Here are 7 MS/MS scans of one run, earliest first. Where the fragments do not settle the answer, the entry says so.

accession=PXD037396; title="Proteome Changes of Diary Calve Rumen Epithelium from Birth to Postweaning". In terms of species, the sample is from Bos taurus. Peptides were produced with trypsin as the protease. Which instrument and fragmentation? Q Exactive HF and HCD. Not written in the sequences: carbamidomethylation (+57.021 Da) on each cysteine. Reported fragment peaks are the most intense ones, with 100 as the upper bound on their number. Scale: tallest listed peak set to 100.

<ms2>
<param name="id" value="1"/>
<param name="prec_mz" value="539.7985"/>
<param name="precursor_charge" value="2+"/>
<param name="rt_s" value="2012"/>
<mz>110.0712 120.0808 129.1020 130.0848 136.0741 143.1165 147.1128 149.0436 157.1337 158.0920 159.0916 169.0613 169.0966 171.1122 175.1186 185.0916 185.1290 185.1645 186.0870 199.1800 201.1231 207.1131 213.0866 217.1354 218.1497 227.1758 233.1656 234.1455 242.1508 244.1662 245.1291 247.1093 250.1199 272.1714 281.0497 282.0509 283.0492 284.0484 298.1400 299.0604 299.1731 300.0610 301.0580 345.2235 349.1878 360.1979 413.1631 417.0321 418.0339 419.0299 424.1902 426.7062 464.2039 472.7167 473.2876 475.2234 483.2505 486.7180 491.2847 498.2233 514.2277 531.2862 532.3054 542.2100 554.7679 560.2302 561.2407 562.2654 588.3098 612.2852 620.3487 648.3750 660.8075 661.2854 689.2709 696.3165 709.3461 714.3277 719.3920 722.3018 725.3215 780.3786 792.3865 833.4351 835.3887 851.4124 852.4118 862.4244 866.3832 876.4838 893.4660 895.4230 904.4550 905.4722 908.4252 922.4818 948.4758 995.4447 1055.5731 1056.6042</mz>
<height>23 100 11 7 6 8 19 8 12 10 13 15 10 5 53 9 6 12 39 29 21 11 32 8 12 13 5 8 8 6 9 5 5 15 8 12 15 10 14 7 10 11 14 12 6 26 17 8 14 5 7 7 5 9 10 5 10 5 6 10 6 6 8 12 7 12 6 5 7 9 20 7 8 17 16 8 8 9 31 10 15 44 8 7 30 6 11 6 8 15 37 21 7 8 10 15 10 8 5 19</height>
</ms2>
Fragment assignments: 175.1186: y1 +R, 360.1979: y3 +NA, 475.2234: y4 +D, 588.3098: y5 +I, 852.4118: y7 +LE[Cation:Na], 426.7062: y7(2+), 483.2505: y8(2+) +I, 227.1758: b2 +II, 491.2847: b4 +LE[Cation:Na], 719.3920: b6 +ID, 833.4351: b7 +N, 158.0920: y1-NH3, 722.3018: y6-NH3, 835.3887: y7-NH3, 948.4758: y8-NH3, 199.1800: a2, 531.2862: prec-NH3(2+)
Putative IDs: {"IILEIDNAR plus a sodium ion in place of a proton (+21.982 Da), site not determined": 0.90}
Protein match: IF rod domain-containing protein (KRT13, A0A3Q1LJB2)

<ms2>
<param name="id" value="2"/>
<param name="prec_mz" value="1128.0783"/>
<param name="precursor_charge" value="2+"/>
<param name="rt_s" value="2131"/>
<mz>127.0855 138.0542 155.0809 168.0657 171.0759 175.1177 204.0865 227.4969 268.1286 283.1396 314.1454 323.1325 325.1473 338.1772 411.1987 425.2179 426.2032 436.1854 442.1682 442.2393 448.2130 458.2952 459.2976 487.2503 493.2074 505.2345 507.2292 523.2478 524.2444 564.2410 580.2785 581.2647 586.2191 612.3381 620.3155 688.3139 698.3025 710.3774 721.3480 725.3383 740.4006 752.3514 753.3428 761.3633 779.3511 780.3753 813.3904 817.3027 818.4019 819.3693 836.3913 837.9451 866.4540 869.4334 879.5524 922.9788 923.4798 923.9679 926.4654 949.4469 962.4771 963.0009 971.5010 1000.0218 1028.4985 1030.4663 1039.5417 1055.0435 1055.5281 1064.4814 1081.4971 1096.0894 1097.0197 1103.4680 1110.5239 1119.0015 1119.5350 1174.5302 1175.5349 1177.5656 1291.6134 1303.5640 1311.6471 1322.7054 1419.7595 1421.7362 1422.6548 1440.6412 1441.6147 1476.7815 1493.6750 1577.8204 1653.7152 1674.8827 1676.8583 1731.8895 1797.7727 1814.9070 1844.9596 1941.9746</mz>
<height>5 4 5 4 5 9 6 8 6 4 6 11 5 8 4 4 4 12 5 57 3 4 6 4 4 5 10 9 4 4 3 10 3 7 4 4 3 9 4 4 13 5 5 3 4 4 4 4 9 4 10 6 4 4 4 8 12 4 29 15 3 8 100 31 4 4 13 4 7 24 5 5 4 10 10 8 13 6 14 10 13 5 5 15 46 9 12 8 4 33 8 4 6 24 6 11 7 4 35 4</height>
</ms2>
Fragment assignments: 175.1177: y1 +R, 442.2393: y4 +P[Oxidation]GP, 612.3381: y6 +GI, 740.4006: y7 +Q, 869.4334: y8 +E, 926.4654: y9 +G, 1039.5417: y10 +I, 1322.7054: y13 +P[Oxidation]GL, 1419.7595: y14 +P, 710.3774: y14(2+), 1476.7815: y15 +G, 1577.8204: y16 +T, 1674.8827: y17 +P, 837.9451: y17(2+), 1731.8895: y18 +G, 866.4540: y18(2+), 1844.9596: y19 +P[Oxidation], 922.9788: y19(2+), 1941.9746: y20 +P, 971.5010: y20(2+), 1000.0218: y21(2+) +G, 314.1454: b4, 411.1987: b5 +P, 524.2444: b6 +P[Oxidation], 581.2647: b7 +G, 836.3913: b10 +PTG, 425.2179: y4-NH3, 963.0009: y20-NH3(2+), 1055.0435: y22-H2O(2+), 1055.5281: y22-NH3(2+), 507.2292: b6-NH3, 564.2410: b7-NH3, 761.3633: b9-H2O, 819.3693: b10-NH3, 1028.4985: b12-H2O, 1311.6471: b15-H2O, 127.0855: internal GP-CO, 155.0809: internal GP, 171.0759: internal P[Oxidation]G, 268.1286: internal GPP[Oxidation], 283.1396: internal QGP, 325.1473: internal GPP[Oxidation]G, 523.2478: internal PP[Oxidation]GPTG, 923.4798: y19(2+) 13C
Putative IDs: {"GAQGPP[Oxidation]GPTGPP[Oxidation]GLIGEQGIP[Oxidation]GPR": 0.70, "another sequence or form": 0.30}

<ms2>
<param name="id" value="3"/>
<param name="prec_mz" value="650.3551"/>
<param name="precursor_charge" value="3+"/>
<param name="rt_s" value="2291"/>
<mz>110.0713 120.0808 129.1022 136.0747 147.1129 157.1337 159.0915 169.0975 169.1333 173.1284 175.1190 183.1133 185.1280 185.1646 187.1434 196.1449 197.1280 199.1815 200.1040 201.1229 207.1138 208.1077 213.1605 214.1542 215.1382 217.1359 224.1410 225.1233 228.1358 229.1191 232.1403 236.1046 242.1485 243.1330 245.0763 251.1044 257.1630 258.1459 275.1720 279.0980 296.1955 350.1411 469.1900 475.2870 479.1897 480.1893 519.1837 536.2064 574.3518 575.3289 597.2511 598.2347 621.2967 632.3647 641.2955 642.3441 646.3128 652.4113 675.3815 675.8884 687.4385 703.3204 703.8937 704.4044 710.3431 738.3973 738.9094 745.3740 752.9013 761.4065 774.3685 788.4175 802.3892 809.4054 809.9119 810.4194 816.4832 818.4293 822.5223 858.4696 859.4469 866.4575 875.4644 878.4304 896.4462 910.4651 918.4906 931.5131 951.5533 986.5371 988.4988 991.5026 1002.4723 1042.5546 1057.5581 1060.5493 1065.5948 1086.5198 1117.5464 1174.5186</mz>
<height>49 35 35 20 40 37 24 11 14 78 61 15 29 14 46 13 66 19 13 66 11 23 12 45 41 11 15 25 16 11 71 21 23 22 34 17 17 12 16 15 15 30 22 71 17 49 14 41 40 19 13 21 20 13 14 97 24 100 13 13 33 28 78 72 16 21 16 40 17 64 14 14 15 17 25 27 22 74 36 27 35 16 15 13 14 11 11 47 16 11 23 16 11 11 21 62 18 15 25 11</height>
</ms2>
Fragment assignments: 175.1190: y1 +R, 232.1403: y2 +G, 575.3289: y10(2+), 703.8937: y13(2+) +GSI, 761.4065: y14(2+) +N[Deamidated], 818.4293: y15(2+) +N, 918.4906: y17(2+) +SL, 201.1229: b2 +LS, 675.3815: b13(2+), 752.9013: y14-NH3(2+), 809.9119: y15-NH3(2+), 866.4575: y16-NH3(2+), 183.1133: b2-H2O, 296.1955: b3-H2O, 173.1284: a2, 258.1459: internal GSI, 110.0713: imm H, 675.8884: b13(2+) 13C, 810.4194: y15-NH3(2+) 13C
Putative IDs: {"LSLNN[Deamidated]GSITHLVVRPDGR": 0.98}
Share of listed intensity explained: 25%; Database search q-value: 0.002; Protein match: Serine/threonine-protein phosphatase PGAM5, mitochondrial (PGAM5, E1BIE7); Stretches of unproven order: G6-I8, T9-V13, R14-D16

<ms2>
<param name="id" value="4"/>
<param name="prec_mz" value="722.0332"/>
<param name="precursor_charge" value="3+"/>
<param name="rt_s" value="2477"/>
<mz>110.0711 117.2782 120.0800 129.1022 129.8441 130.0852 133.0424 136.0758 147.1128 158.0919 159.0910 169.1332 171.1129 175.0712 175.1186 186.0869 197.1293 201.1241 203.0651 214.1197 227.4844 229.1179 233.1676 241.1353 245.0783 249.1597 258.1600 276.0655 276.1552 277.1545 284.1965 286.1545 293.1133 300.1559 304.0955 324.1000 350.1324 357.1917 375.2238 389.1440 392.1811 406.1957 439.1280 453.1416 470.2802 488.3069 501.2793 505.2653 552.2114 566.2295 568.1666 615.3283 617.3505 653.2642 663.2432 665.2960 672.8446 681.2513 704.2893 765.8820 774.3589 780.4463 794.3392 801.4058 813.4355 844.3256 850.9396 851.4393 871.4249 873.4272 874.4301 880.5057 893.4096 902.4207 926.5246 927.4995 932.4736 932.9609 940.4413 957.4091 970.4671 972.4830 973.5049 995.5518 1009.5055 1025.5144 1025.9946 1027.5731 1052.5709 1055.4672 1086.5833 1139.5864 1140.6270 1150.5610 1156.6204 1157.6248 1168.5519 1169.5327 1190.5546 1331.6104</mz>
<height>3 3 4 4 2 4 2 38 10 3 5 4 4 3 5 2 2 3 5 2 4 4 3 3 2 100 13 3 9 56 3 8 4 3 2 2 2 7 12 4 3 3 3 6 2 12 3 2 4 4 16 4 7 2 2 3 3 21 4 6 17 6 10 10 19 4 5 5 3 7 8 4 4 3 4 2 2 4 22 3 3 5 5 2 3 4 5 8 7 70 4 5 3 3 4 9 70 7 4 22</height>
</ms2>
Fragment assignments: 175.1186: y1 +R, 501.2793: y9(2+), 615.3283: y11(2+) +LD, 672.8446: y12(2+) +D, 765.8820: y13(2+) +W, 801.4058: y14(2+) +A, 850.9396: y15(2+) +V, 932.4736: y16(2+) +Y, 1025.5144: y18(2+) +GE, 171.1129: b2 +IG, 300.1559: b3 +E, 158.0919: y1-NH3, 136.0758: imm Y, 159.0910: imm W, 851.4393: y15(2+) 13C
Putative IDs: {"IGEYVAWDLDANRPSTTVR isolated at M+1": 0.90}
Share of listed intensity explained: 12%; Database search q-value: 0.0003; Protein match: Desmoglein-1 (DSG1, Q03763); Stretches of unproven order: L9-D10, A11-V18

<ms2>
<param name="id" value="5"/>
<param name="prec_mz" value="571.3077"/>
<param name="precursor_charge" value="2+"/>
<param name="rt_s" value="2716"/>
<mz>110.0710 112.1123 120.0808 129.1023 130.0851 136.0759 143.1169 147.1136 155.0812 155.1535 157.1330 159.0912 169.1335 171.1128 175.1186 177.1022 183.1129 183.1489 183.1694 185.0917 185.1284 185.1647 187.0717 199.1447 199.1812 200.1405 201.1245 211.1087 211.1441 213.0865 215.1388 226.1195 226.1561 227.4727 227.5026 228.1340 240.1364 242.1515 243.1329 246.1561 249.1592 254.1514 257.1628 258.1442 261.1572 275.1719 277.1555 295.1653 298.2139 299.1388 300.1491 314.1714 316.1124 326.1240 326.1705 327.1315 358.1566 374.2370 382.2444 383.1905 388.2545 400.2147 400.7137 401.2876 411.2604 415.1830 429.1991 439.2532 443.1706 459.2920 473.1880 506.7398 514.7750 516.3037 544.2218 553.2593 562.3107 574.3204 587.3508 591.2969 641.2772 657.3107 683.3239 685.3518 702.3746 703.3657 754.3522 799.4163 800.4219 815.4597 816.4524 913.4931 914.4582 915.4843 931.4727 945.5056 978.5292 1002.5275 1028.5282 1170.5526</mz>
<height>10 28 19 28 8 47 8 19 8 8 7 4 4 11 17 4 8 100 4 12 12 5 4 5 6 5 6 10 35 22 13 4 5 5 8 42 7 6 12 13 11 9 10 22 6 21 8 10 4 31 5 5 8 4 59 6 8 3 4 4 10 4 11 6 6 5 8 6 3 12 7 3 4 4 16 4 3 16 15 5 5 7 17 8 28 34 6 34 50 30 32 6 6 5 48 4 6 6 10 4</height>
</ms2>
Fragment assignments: none
Putative IDs: unassigned

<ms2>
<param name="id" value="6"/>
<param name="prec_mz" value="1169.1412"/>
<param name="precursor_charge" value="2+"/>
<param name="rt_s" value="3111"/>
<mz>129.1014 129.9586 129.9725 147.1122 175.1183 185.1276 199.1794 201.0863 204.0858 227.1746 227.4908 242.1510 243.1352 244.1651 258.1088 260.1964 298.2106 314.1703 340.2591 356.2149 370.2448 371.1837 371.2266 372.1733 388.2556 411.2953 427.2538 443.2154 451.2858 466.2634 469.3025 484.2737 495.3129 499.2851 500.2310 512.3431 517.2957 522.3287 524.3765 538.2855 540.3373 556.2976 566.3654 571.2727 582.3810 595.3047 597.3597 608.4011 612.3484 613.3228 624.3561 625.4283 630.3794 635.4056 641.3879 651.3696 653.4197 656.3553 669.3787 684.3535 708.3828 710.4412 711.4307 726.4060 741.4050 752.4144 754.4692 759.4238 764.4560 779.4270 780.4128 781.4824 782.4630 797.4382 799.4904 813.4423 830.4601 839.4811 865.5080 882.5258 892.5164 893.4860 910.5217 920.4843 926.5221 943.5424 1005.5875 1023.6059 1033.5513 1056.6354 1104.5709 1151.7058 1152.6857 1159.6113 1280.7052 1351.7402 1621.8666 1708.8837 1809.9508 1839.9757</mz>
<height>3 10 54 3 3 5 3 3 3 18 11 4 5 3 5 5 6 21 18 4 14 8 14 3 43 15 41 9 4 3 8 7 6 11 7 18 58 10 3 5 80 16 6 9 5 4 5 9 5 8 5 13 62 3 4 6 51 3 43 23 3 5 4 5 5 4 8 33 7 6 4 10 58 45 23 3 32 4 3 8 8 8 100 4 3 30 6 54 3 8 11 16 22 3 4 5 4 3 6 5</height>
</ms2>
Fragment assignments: 147.1122: y1 +K, 612.3484: y5, 1280.7052: y11, 1351.7402: y12 +A, 1621.8666: y15 +GNV, 1809.9508: y17 +TS, 371.2266: b4, 129.1014: y1-H2O
Putative IDs: {"ISVAGVTSGNVAYLAHAIHQVTK isolated at M+1": 0.45, "another sequence or form": 0.55}

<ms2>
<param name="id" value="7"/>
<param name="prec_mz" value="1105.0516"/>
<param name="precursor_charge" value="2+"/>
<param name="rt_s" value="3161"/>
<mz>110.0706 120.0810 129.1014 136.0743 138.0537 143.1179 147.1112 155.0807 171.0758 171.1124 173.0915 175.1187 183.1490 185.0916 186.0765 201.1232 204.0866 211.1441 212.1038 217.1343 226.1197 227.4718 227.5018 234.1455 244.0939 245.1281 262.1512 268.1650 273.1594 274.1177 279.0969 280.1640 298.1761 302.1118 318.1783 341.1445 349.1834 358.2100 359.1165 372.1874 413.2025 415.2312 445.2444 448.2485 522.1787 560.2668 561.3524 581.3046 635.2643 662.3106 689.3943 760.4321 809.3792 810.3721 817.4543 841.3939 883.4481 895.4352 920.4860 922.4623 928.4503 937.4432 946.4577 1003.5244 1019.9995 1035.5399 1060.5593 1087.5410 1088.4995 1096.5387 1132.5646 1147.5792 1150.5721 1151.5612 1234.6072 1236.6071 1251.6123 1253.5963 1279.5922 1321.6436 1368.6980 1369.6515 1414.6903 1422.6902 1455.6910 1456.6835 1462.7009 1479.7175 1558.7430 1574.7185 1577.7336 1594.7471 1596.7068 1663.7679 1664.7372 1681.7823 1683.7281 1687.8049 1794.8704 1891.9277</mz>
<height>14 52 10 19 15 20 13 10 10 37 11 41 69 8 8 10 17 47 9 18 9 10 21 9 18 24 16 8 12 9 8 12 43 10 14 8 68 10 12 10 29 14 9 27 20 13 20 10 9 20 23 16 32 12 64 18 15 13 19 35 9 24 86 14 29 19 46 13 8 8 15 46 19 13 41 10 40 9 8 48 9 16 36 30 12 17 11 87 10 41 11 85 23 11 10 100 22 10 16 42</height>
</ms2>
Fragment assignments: 175.1187: y1 +R, 262.1512: y2 +S, 349.1834: y3 +S, 448.2485: y4 +V, 689.3943: y6 +QL, 760.4321: y7 +A, 817.4543: y8 +G, 1003.5244: y9 +W, 1060.5593: y10 +G, 1147.5792: y11 +S, 1234.6072: y12 +S, 1321.6436: y13 +S, 1422.6902: y14 +T, 1479.7175: y15 +G, 1594.7471: y16 +N[Deamidated], 1681.7823: y17 +S, 841.3939: y17(2+), 1794.8704: y18 +L, 1891.9277: y19 +P, 946.4577: y19(2+), 1019.9995: y20(2+) +F, 171.1124: b2 +AV, 318.1783: b3 +F, 415.2312: b4 +P, 245.1281: y2-NH3, 1462.7009: y15-NH3, 1577.7336: y16-NH3, 1663.7679: y17-H2O, 1664.7372: y17-NH3, 937.4432: y19-H2O(2+), 143.1179: a2, 1096.5387: prec-NH3(2+), 183.1490: internal PL-CO, 201.1232: internal LS, 211.1441: internal PL, 280.1640: internal PLS-H2O, 298.1761: internal PLS, 358.2100: internal FPL, 413.2025: internal PLSN[Deamidated], 445.2444: internal FPLS, 120.0810: imm F
Putative IDs: {"AVFPLSN[Deamidated]GTSSSGWGAQLVSSR": 0.99}
Share of listed intensity explained: 62%; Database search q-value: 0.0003; Protein match: Protein-glutamine gamma-glutamyltransferase E (TGM3, A6QP57); Stretches of unproven order: A1-V2, Q17-L18